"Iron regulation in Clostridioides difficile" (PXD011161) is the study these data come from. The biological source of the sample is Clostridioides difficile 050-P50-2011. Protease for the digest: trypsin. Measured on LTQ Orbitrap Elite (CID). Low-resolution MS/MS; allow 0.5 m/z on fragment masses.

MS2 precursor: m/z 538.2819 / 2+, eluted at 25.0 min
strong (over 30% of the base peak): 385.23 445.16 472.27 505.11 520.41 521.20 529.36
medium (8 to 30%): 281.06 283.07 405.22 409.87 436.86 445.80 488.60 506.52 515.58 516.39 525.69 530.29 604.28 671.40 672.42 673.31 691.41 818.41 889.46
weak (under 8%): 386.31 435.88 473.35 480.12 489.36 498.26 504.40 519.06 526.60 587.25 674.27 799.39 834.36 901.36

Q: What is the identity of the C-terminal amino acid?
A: That is arginine (R).

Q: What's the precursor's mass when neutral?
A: 1074.549 Da, where the mass equals 2 times (m/z − 1.00728).

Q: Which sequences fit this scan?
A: VSAM[+15.9949]QASPIR, 99%

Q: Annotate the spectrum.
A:
y3+: 385.23
y4+: 472.27
y6+: 671.40
y7+: 818.41
y7++: 409.87
y8+: 889.46
y8++: 445.16
b4+: 405.22
b6+: 604.28
b7+: 691.41
b9+: 901.36
b6-NH3+: 587.25
b7-H2O+: 673.31
prec-H2O++: 529.36
y3+ M+1: 386.31
y4+ M+1: 473.35
y6+ M+1: 672.42

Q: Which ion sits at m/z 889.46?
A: The ion y8+ accounts for m/z 889.46: the last 8 residues (AMQASPIR), charge 1+.

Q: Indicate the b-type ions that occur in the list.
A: b4, b6, b7 and b9.

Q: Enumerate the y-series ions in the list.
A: y3, y4, y6, y7 and y8.